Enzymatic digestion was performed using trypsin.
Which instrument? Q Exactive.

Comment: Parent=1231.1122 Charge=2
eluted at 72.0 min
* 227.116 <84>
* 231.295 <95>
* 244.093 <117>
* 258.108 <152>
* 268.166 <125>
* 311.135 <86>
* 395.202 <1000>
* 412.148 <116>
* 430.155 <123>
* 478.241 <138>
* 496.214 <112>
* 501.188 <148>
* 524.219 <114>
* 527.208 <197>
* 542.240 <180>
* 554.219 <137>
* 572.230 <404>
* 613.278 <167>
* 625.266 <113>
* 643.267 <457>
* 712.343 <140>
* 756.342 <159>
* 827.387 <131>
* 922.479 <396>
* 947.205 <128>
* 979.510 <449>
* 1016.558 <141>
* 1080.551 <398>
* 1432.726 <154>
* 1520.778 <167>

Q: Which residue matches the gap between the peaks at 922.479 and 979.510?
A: The observed gap, 57.031, agrees with the residue mass of glycine (G), 57.021.

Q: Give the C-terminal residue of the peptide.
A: H, histidine.

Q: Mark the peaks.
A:
  395.202 y_4
  643.267 b_8
  979.510 y_10
  572.230 b_7
  1080.551 y_11
  922.479 y_9
  542.240 y_5
  613.278 y_6
  1520.778 y_15
  756.342 b_9
  1432.726 y_14-NH3
  258.108 internal ADA
  501.188 b_6
  712.343 y_7
  478.241 y_5-CH4SO
  554.219 b_7-H2O
  827.387 b_10
  268.166 internal GPI
  430.155 b_5
  244.093 b_3
  412.148 b_5-H2O
  625.266 b_8-H2O
  227.116 y_2

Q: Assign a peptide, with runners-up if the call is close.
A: AGDADAAALANAQQLTGPIVAM[+15.9949]PAAH (99%)

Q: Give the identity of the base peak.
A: The identity of the m/z 395.202 peak is y_4: the last 4 residues (PAAH), charge 1+.

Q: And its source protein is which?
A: 60S ribosomal protein L13 (PANT1444_LOCUS20532, A0A7S0I4P0), residues 150 to 175.